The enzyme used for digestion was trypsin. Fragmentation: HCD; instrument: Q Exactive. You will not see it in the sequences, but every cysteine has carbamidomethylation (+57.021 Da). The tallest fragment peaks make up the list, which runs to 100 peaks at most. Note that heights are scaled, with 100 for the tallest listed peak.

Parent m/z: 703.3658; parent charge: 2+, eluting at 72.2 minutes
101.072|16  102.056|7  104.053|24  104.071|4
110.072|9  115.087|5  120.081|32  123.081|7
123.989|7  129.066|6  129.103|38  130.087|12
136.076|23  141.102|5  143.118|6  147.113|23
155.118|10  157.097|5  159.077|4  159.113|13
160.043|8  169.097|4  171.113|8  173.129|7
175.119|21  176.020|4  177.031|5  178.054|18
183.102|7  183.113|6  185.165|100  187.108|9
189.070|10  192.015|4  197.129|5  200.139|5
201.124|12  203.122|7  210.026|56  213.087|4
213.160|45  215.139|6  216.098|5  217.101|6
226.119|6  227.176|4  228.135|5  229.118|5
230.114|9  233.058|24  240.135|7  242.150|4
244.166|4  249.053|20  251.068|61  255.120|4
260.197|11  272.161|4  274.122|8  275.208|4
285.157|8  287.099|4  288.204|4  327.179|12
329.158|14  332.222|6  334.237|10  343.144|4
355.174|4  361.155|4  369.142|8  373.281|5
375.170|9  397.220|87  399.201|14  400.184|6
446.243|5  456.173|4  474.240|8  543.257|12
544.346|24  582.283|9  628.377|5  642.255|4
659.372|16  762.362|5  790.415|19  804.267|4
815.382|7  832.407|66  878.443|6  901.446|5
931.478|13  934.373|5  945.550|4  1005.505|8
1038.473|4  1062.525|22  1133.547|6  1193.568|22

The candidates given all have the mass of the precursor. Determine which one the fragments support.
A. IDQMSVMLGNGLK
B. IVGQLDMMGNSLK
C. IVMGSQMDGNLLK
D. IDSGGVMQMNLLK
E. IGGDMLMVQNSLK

Answer: C (IVMGSQMDGNLLK). Matches among the b and y ions: 3 for A, 4 for B, 10 for C, 4 for D and 4 for E.

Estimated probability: 0.99
Peak identities: 101.072 (Imm-Q); 104.053 (Imm-M); 129.103 (y(1)-H2O); 130.087 (y(1)-NH3); 147.113 (y(1)); 185.165 (a(2)); 213.160 (b(2)); 260.197 (y(2)); 285.157 (internal GNL); 287.099 (internal DGN); 373.281 (y(3)); 375.170 (internal VMGS); 400.184 (internal DGNL); 544.346 (y(5)); 659.372 (y(6)); 790.415 (y(7)); 901.446 (y(8)-NH3); 1005.505 (y(9)); 1062.525 (y(10)); 1193.568 (y(11))